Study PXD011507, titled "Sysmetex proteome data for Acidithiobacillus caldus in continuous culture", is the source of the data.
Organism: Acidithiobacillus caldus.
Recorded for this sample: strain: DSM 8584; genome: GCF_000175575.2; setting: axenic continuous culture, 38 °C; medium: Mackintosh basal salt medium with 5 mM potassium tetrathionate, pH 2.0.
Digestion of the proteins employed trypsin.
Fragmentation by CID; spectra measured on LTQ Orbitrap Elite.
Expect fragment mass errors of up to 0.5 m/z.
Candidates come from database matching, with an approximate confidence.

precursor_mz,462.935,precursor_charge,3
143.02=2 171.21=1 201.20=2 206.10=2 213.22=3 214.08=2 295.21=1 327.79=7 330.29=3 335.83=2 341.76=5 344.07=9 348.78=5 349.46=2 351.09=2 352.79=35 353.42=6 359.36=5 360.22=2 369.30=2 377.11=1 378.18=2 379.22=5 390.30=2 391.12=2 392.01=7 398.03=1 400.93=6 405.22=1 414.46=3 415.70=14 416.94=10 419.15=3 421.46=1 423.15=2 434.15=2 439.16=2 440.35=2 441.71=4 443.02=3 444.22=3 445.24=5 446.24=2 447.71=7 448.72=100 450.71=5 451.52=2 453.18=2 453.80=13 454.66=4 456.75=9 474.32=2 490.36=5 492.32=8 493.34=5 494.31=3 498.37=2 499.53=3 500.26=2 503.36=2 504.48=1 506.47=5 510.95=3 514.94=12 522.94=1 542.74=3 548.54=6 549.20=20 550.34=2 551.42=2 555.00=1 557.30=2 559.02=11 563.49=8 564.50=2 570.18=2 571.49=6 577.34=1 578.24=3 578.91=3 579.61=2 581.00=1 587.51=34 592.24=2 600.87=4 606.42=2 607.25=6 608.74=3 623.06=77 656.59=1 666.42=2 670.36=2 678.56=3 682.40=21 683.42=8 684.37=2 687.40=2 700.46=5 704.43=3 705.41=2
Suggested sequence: [+43.0058]-VAGHAAHILDIVK, likely, 80%; alternatively another sequence or form, long shot, 20%
Observed mass: 1385.783 Da
Identified fragments:
344.07 b7^2+
359.36 y3
360.22 y3 iso1
415.70 y12^3+
514.94 b10^2+
559.02 y10^2+
587.51 y5 or y11^2+
623.06 y12^2+
682.40 y6-18
683.42 y6-18 iso1
687.40 b7
700.46 y6